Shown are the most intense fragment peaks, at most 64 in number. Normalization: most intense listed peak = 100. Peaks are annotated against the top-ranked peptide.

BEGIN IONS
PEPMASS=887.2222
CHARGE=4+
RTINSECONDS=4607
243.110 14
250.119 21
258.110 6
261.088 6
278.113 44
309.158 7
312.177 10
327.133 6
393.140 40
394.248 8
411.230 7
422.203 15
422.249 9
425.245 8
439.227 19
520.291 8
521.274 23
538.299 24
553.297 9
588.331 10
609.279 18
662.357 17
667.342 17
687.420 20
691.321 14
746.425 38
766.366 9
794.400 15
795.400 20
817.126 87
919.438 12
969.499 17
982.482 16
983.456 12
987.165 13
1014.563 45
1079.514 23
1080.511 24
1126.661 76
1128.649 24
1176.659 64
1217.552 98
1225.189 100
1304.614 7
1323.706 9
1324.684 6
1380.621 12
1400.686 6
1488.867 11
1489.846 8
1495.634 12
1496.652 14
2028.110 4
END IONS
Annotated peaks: y6 at 687.42; y10 at 1126.66; y13 at 1488.87; y18 at 2028.11; y18 2+ at 1014.56; y22 2+ at 1176.66; y23 2+ at 1225.19; y23 3+ at 817.13; b2 at 243.11; b4 at 439.23; b5 at 538.30; b6 at 667.34; b7 at 795.40; b4-NH3 at 422.20; b5-H2O at 520.29; b5-NH3 at 521.27; b10-H2O at 1079.51; b10-NH3 at 1080.51; int. EQ at 258.11; int. PPGG at 309.16; int. PVVEQ at 553.30
Possible sequences:
- QNPVVEQSSQPPGGLPSNQLSKFPTQISLAQLR (0.90)
Error: -1.2 ppm
Order taken from the database: Q1-N2, P3-V4, S8-Q10, P12-L15, P16-L20, S21-F23, P24-I27, S28-R33

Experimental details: organism=Mus musculus. Sample details: material: nuclear extract; extract: GFP-trap immunoprecipitate. Protease: trypsin. MS instrument: Q Exactive HF-X | fragmentation: HCD.